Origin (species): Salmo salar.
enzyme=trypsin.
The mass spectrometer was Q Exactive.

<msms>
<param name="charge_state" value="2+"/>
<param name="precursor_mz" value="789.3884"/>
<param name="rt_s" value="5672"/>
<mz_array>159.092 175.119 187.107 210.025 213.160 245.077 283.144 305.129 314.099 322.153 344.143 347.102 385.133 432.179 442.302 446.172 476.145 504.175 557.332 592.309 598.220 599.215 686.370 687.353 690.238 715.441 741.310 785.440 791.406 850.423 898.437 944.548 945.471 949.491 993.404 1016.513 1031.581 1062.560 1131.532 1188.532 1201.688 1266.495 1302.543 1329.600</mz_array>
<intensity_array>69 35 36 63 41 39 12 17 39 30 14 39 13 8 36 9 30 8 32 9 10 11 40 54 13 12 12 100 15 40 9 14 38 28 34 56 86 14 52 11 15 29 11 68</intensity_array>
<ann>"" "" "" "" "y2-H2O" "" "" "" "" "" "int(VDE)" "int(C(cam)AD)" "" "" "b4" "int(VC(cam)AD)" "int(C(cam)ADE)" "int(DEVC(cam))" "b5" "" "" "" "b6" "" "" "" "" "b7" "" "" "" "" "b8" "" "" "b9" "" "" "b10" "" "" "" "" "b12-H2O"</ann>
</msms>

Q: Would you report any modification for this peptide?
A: Yes, list carbamidomethylation on C8.

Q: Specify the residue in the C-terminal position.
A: L/I = leucine or isoleucine.

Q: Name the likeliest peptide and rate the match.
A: KTLVDEVC(cam)ADESVL
Confidence: confident

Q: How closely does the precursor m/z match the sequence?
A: With a calculated m/z of 789.3900, the error comes to -2.0 ppm.

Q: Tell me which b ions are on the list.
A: b4, b5, b6, b7, b8, b9 and b10.